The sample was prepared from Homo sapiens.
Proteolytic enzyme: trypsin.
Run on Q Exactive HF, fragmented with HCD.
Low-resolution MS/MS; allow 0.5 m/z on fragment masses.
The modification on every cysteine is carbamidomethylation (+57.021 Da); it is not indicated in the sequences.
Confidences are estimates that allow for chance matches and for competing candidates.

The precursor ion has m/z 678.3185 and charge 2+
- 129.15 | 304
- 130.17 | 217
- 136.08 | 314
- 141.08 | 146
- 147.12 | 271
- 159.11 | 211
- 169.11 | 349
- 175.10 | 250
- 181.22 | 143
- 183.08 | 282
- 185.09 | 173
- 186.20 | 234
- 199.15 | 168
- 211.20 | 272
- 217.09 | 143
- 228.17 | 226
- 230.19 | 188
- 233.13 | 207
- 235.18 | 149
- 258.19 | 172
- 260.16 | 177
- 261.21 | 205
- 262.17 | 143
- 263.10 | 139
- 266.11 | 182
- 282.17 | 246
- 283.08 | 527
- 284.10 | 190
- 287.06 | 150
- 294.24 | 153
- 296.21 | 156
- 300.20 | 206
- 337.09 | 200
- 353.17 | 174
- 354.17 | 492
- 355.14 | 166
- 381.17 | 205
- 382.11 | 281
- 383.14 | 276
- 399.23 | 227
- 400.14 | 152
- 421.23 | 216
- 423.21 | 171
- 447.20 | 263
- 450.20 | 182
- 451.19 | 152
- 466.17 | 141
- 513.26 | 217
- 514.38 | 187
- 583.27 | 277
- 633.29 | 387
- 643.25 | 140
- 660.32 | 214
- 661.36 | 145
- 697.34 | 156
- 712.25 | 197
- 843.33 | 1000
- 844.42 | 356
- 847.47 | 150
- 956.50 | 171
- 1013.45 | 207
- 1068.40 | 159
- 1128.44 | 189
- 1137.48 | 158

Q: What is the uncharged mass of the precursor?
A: Computed: 1354.622 Da. Method: (m/z − 1.00728) × 2.

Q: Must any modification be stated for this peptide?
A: No.

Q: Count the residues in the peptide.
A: It has 11 residues.

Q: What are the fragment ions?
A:
* 147.12 = y1
* 260.16 = y2
* 423.21 = y3
* 583.27 = y4
* 712.25 = y5
* 843.33 = y6
* 956.50 = y7
* 1013.45 = y8
* 1128.44 = y9
* 228.17 = b2
* 400.14 = b4
* 513.26 = b5
* 129.15 = y1-H2O
* 382.11 = b4-H2O
* 1068.40 = a9
* 136.08 = imm(Y)
* 844.42 = y6 M+1

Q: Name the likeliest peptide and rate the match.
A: LNDGLMECYLK - very high

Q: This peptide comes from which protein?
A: Pleckstrin homology domain-containing family M member 1 (PLEKHM1, Q9Y4G2), residues 126 to 136.

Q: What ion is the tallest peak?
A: The ion y6 accounts for m/z 843.33: the last 6 residues (MECYLK), charge 1+.

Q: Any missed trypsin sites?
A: No missed sites.

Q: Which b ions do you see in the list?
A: b2, b4 and b5.